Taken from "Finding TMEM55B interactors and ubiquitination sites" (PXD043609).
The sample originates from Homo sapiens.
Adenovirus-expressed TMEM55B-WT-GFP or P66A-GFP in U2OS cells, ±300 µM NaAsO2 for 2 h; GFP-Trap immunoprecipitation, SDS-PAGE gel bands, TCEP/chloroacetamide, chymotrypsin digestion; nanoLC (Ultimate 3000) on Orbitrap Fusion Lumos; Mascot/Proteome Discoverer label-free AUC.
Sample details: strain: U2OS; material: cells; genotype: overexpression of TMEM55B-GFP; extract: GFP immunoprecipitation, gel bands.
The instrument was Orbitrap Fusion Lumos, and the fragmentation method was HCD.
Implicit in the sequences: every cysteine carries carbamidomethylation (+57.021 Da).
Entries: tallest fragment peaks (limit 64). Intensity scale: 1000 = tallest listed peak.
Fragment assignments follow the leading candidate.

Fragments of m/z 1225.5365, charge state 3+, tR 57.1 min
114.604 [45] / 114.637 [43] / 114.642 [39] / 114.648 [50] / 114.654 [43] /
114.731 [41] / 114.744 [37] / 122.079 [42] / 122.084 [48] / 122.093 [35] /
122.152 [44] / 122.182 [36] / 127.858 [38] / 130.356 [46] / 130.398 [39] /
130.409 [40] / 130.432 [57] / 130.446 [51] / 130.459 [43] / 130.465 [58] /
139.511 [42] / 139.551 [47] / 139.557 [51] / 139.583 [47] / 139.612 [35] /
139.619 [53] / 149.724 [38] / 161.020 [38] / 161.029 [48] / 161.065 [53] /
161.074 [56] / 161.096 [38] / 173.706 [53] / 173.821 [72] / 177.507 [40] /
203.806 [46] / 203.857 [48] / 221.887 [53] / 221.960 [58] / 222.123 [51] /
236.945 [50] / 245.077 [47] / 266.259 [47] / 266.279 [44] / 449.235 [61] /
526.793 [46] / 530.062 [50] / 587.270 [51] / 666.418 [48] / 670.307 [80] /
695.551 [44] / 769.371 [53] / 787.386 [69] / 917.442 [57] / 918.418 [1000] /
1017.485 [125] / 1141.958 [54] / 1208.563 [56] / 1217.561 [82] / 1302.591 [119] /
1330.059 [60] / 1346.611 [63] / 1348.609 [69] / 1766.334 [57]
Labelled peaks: 449.235: y4+ | 918.418: y8+ | 1017.485: y9+ +V | 1217.561: y11+ +EA | 1346.611: y12+ +E | 587.270: b11++ | 1302.591: b12+ +E
Best hit: GKGMVAEEIEEEPAAGDDEELEEEAVPQDESSQK 60%
Neutral mass: 3673.588 Da